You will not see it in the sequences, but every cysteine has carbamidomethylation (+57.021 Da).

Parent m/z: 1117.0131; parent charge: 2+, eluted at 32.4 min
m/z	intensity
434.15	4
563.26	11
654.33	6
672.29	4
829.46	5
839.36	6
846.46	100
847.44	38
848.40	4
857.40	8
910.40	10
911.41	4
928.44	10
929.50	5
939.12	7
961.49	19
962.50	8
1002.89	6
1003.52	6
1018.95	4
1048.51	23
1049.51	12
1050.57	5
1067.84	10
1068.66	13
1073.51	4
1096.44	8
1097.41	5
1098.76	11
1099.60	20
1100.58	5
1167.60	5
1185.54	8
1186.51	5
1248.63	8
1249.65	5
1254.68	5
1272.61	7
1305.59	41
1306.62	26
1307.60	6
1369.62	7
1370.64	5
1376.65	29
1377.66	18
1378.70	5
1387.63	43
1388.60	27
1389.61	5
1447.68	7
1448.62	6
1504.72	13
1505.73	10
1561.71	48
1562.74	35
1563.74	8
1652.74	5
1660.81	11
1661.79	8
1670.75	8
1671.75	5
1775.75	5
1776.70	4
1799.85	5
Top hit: VEGATDVGGAAGEASDPSVETTGR
Chance of being right: 99%
PTMs: none | Chemical formula: C89H145N27O40 | Error: -1.1 ppm | Explained intensity: 86% | Species: Chlamydomonas reinhardtii | Precursor neutral mass: 2232.012 Da | Residues the ladder does not order: G3-A4, E13-A14, P17-V19, T21-R24
Assigned peaks: y(8) (846.46); y(17) (1561.71); b(16) (1387.63); y(13) (1305.59); y(8) M+1 (847.44); y(17) M+1 (1562.74); y(14) (1376.65); b(16) M+1 (1388.60); y(13) M+1 (1306.62); y(10) (1048.51); y(9) (961.49); y(14) M+1 (1377.66); y(16) (1504.72); y(10) M+1 (1049.51); y(5) (563.26); y(18) (1660.81); b(11) (928.44); y(23)^2+ (1067.84); y(16) M+1 (1505.73); b(11)-H2O (910.40); b(14) (1185.54); y(9) M+1 (962.50); b(10) (857.40); b(19) (1670.75); b(13)-H2O (1096.44); y(12) (1248.63); y(18) M+1 (1661.79); y(15) (1447.68); b(16)-H2O (1369.62); y(20)^2+ (939.12); b(15) (1272.61); b(7)-H2O (654.33); b(10)-H2O (839.36); y(22)^2+ (1002.89); y(15) M+1 (1448.62); y(12) M+1 (1249.65); b(11) M+1 (929.50); b(19) M+1 (1671.75); b(19)-H2O (1652.74); b(20) (1799.85); b(14) M+1 (1186.51); b(13)-H2O M+1 (1097.41); b(14)-H2O (1167.60); b(15)-H2O (1254.68); y(19) (1775.75); y(19) M+1 (1776.70); b(7) (672.29); y(4) (434.15)

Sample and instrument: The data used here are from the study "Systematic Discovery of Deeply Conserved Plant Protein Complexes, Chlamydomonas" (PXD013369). The sample was prepared from Chlamydomonas reinhardtii. Sample conditions: run type: fraction series; material: whole cells; fraction: 50. The digestion used trypsin. Fragmentation mode: CID. Fragment tolerance: 0.5 m/z.